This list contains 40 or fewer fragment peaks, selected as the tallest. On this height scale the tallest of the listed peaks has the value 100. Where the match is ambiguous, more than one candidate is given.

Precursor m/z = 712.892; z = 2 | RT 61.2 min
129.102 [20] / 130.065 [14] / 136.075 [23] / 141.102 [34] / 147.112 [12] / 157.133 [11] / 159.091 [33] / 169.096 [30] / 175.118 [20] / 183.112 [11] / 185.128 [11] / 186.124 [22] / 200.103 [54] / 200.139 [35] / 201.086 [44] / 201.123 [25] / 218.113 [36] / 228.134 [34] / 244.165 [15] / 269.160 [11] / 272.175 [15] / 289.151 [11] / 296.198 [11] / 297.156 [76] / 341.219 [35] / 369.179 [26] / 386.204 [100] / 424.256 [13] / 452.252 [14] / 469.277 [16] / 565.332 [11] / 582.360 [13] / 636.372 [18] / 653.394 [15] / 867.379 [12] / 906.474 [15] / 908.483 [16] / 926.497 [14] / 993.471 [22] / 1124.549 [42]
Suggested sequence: NLLAGLAGESLPAQA
Match confidence: 0.99
PTMs: none
Chemical formula: C62H105N17O21
Calculated mass: 1423.7671 Da
Explained intensity: 70%
Bonds covered: 9 of 14
Neutral mass: 1423.769 Da
Stretches of unproven order: N1-L2, A4-G5, G8-S10, Q14-A15
Fragment annotation:
- 141.10: internal-PA-CO
- 157.13: internal-LA-CO
- 169.10: internal-PA
- 183.11: internal-SL-H2O
- 185.13: internal-LA
- 200.10: y2-H2O
- 200.14: a2
- 201.09: y2-NH3
- 201.12: internal-SL
- 218.11: y2
- 228.13: b2
- 289.15: y3
- 297.16: internal-PAQ
- 341.22: b3
- 369.18: y4-NH3
- 386.20: y4
- 452.25: b5-NH3
- 469.28: b5
- 565.33: b6-NH3
- 582.36: b6
- 636.37: b7-NH3
- 653.39: b7
- 908.48: b10-H2O
- 926.50: b10

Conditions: Metaproteomic survey of the coral holobiont in nine reef-building coral species sampled as apparently healthy colonies or colonies with Stony Coral Tissue Loss Disease (SCTLD), to find molecular traits of disease progression shared across species. The runs here cover six species. Recorded for this sample: organism: Dichocoenia stokesii; material: coral nubbin (tissue with skeleton). The sample was digested using trypsin. Acquired on Orbitrap Fusion Lumos.